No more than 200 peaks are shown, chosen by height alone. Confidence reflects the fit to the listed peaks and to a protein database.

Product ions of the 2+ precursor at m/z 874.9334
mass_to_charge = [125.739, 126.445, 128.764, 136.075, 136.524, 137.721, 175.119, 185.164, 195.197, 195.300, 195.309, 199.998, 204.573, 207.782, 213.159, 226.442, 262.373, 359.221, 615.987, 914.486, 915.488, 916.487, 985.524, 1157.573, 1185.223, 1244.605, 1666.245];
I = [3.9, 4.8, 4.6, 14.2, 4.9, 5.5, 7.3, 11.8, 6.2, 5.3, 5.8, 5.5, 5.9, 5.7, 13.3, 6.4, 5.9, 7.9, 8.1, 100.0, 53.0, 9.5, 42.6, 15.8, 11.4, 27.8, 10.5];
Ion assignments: {"175.119": "y1+", "914.486": "y9+", "985.524": "y10+", "1157.573": "y12+", "1244.605": "y13+", "213.159": "b2+", "185.164": "a2+", "136.075": "immonium Y", "915.488": "y9+ iso1", "916.487": "y9+ iso2"}
Hits: {"VLYESGDAPGAMAALQR": 0.90}
Formula: C75H121N21O25S
Precursor mass error: -2.3 ppm
Share of listed intensity explained: 73%
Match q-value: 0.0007
Precursor neutral mass: 1747.852 Da

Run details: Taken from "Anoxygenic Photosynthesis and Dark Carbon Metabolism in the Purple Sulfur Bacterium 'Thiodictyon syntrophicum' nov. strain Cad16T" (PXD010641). The sample was sourced from Candidatus Thiodictyon syntrophicum str. Cad16. Conditions of this sample: strain: Cad16T; genome: GCA_002813775.1; material: cells from in situ dialysis bag culture; medium: autotrophic Pfennig's medium II; setting: Lake Cadagno chemocline, in situ. Enzymatic digestion was performed using trypsin. Instrument: Q Exactive; fragmentation: HCD.